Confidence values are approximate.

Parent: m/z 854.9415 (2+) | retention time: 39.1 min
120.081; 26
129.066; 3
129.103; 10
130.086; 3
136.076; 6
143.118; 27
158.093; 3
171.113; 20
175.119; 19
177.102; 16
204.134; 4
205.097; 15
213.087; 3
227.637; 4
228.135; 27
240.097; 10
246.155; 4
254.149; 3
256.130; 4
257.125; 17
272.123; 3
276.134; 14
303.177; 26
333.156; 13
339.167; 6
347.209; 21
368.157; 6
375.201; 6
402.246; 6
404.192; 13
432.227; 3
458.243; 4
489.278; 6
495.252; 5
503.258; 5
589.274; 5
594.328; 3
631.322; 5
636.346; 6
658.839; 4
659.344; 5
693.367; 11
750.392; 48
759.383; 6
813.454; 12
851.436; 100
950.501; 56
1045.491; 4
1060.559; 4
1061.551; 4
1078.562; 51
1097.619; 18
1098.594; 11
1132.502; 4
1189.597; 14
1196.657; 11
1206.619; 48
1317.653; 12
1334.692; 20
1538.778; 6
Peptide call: AVGFQQQVTGGFSVGAR
ID confidence: 99%
Precursor error: -0.5 ppm | Explained intensity: 83% | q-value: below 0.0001 | Measured neutral mass: 1707.868 Da | Residues the ladder does not order: A1-V2
Fragment matches: 175.119 y(1); 246.155 y(2); 303.177 y(3); 402.246 y(4); 489.278 y(5); 636.346 y(6); 693.367 y(7); 750.392 y(8); 851.436 y(9); 950.501 y(10); 1078.562 y(11); 1206.619 y(12); 1334.692 y(13); 1538.778 y(15); 171.113 b(2); 228.135 b(3); 375.201 b(4); 503.258 b(5); 631.322 b(6); 759.383 b(7); 158.093 y(1)-NH3; 1060.559 y(11)-H2O; 1061.551 y(11)-NH3; 1189.597 y(12)-NH3; 1317.653 y(13)-NH3; 658.839 y(13)-H2O++; 143.118 a(2); 347.209 a(4); 129.066 int. GA; 177.102 int. GF-CO; 205.097 int. GF; 257.125 int. QQ; 276.134 int. FQ; 333.156 int. GFQ; 404.192 int. FQQ; 432.227 int. VGFQ; 120.081 imm. F; 659.344 y(13)-H2O++ M+1

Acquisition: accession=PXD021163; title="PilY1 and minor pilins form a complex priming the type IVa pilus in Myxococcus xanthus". The biological source of the sample is Myxococcus xanthus DK 1622. Experimental condition: strain: DK1622 derivative. Protease: trypsin. Measured on Q Exactive.